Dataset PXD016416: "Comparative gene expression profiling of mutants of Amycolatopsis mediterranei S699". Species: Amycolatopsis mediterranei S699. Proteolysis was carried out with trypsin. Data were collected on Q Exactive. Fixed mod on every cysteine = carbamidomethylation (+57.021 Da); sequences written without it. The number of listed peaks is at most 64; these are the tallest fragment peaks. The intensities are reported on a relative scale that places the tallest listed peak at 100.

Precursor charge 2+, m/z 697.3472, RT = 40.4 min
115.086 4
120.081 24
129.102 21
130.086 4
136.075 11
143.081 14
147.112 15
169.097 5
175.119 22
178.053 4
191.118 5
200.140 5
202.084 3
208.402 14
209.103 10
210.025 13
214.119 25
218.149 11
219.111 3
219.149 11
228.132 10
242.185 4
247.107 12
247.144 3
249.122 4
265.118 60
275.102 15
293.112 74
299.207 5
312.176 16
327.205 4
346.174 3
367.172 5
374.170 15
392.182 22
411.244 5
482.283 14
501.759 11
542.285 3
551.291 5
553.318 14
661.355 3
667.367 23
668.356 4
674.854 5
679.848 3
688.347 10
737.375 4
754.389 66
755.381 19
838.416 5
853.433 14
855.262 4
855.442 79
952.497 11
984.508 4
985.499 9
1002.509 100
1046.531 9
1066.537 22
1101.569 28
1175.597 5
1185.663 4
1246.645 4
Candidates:
1. EYVFTSNAAVHR: firm
Calculated mass: 1392.6786 Da; Precursor error: +0.9 ppm; Explained intensity: 70%; Taxon: Amycolatopsis mediterranei; Neutral mass: 1392.680 Da; Residues the ladder does not order: E1-Y2
Assignments: {"1002.51": "y9", "855.44": "y8", "293.11": "b2", "754.39": "y7", "265.12": "a2", "1101.57": "y10", "120.08": "immonium F", "667.37": "y6", "392.18": "b3", "175.12": "y1", "312.18": "y2", "374.17": "b3-H2O", "275.10": "b2-H2O", "482.28": "y4", "553.32": "y5", "143.08": "int(AA)", "219.15": "int(VF-CO)", "501.76": "y9(2+)", "136.08": "immonium Y", "688.35": "precursor-H2O(2+)", "838.42": "y8-NH3", "551.29": "y10(2+)", "411.24": "y3", "1246.65": "y11-H2O", "984.51": "y9-H2O", "737.38": "y7-NH3", "249.12": "int(FT)", "115.09": "int(AA-CO)", "202.08": "int(SN)", "247.14": "int(VF)", "542.29": "y10-H2O(2+)"}